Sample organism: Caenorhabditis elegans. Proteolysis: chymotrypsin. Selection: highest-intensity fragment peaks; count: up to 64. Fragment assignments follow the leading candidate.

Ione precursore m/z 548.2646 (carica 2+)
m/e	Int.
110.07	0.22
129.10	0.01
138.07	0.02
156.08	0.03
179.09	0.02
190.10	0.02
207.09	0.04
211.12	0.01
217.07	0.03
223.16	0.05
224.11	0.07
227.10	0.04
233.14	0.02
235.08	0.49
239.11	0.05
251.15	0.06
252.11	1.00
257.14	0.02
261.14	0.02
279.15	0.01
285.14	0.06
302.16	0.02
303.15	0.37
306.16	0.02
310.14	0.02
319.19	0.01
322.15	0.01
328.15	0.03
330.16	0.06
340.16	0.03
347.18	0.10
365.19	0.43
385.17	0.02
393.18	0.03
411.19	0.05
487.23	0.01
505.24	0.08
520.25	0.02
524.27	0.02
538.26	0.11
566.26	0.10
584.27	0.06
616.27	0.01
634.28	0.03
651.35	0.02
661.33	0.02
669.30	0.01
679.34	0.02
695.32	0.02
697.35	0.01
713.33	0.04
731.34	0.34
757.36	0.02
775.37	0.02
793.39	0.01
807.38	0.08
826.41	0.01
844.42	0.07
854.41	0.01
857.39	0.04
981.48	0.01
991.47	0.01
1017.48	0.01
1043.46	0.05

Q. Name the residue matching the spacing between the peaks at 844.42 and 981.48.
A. With a residue mass of 137.06, histidine (H) matches the gap of 137.06.

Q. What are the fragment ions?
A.
303.15: y2
505.24: y4
634.28: y5
731.34: y6
844.42: y7
981.48: y8
252.11: b2
365.19: b3
793.39: b7
285.14: y2-H2O
487.23: y4-H2O
616.27: y5-H2O
713.33: y6-H2O
826.41: y7-H2O
235.08: b2-NH3
347.18: b3-H2O
775.37: b7-H2O
224.11: a2
211.12: internal-TH-CO
223.16: internal-HL-CO
227.10: internal-PE
239.11: internal-TH
251.15: internal-HL
310.14: internal-PET-H2O
322.15: internal-TTH-H2O
328.15: internal-PET
340.16: internal-TTH
566.26: internal-PETTH
110.07: imm H

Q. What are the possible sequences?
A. NHLPETTHF
Match probability: 99%

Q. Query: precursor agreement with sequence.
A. The calculated value is m/z 548.2645, and the resulting error is +0.1 ppm.

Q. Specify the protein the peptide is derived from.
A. Ras GTPase-activating protein-binding protein gtbp-1 (gtbp-1, Q21351), residues 83 to 91.

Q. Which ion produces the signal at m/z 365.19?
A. Peak at m/z 365.19, assigned b3: the first 3 residues (NHL), charge 1+.